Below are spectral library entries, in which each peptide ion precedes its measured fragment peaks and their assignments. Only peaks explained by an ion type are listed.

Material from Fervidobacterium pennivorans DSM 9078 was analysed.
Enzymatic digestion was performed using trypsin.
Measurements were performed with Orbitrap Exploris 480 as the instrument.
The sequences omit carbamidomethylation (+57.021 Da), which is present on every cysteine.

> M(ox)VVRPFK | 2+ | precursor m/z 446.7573
120.081 / 24 F immonium | 129.102 / 100 y1-H2O | 130.086 / 24 y1-NH3 | 147.113 / 39 y1 | 183.113 / 6 b2-CH4SO
219.116 / 20 a2 | 243.134 / 6 b4-NH3(2+) | 364.729 / 10 y6-NH3(2+) | 414.758 / 29 precursor-CH4SO(2+) | 547.338 / 6 y4
646.403 / 26 y5 | 745.472 / 8 y6
Estimated confidence: 99%

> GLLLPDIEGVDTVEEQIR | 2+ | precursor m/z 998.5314
143.118 / 7 a2 | 171.113 / 22 b2 | 175.119 / 12 y1 | 183.149 / 23 internal LP-CO | 185.092 / 4 internal PD-CO
199.180 / 8 internal LL-CO | 201.123 / 4 internal TV | 211.144 / 20 internal LP | 213.087 / 33 internal PD | 227.176 / 5 internal LL
229.118 / 4 internal DI | 284.197 / 91 b3 | 324.229 / 4 internal LLP | 326.171 / 17 internal LPD | 369.287 / 4 a4
397.282 / 6 b4 | 416.261 / 4 y3 | 439.254 / 7 internal LLPD | 455.213 / 9 internal PDIE | 545.305 / 7 y4
611.304 / 5 internal PDIEGV | 674.345 / 7 y5 | 773.415 / 5 y6 | 800.397 / 14 y14(2+) | 856.936 / 4 y15(2+)
874.463 / 18 y7 | 989.488 / 26 y8 | 1088.559 / 7 y9 | 1145.578 / 37 y10 | 1256.614 / 4 y11-H2O
1274.620 / 29 y11 | 1387.706 / 15 y12 | 1502.737 / 9 y13 | 1582.772 / 4 y14-NH3 | 1599.786 / 100 y14
Estimated confidence: 99%

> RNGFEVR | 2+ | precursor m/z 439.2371
120.081 / 29 F immonium | 157.109 / 16 y1-H2O | 158.093 / 23 y1-NH3 | 175.119 / 73 y1 | 257.161 / 12 y2-NH3
274.188 / 96 y2 | 430.229 / 7 precursor-H2O(2+) | 430.724 / 59 precursor-NH3(2+) | 458.218 / 7 b4-NH3 | 475.242 / 13 b4
576.289 / 34 a5 | 587.260 / 19 b5-NH3 | 604.285 / 100 b5 | 607.321 / 18 y5 | 675.362 / 13 a6
703.357 / 15 b6 | 704.345 / 12 y6-NH3 | 721.367 / 29 y6
Estimated confidence: 99%